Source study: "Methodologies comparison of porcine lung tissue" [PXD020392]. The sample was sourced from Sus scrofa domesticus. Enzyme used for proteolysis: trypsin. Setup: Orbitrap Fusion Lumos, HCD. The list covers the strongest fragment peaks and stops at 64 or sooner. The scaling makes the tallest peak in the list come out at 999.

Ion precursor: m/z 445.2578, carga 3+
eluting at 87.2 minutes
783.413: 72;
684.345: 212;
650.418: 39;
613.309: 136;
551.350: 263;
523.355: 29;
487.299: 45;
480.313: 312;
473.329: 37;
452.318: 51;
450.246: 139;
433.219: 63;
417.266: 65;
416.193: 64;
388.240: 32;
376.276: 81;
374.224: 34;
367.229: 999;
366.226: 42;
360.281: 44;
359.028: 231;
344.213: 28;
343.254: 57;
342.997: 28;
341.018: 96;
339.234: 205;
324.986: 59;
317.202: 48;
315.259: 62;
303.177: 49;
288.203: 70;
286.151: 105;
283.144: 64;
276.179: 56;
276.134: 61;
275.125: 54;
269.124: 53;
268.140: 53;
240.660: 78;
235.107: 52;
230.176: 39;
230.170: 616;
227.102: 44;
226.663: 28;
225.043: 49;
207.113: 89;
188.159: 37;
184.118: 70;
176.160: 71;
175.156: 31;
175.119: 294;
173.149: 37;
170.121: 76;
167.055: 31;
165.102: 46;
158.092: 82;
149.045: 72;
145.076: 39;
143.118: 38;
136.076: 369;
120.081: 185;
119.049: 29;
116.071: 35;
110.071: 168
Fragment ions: 175.119 -> y1 +R; 303.177 -> y2 +Q; 450.246 -> y3 +F; 613.309 -> y4 +Y; 684.345 -> y5 +A; 783.413 -> y6 +V; 367.229 -> b1 +[TMT6plex]-H; 184.118 -> b1++; 480.313 -> b2 +L; 240.660 -> b2++; 551.350 -> b3 +A; 276.179 -> b3++; 650.418 -> b4 +V; 158.092 -> y1-NH3; 286.151 -> y2-NH3; 433.219 -> y3-NH3; 339.234 -> a1; 452.318 -> a2; 523.355 -> a3; 207.113 -> internal AY-CO; 235.107 -> internal AY; 276.134 -> internal FQ; 110.071 -> H immonium; 120.081 -> F immonium; 136.076 -> Y immonium; 230.170 -> intact tag
Peptide matches:
  [TMT6plex]-HLAVAYFQR	0.99
Modified residues: a TMT 6/10/11-plex tag on the N-terminus
Formula: C60[13C]4H97N16[15N]O14
Monoisotopic mass: 1332.7505 Da
Mass error: +0.8 ppm
Share of listed intensity explained: 70%
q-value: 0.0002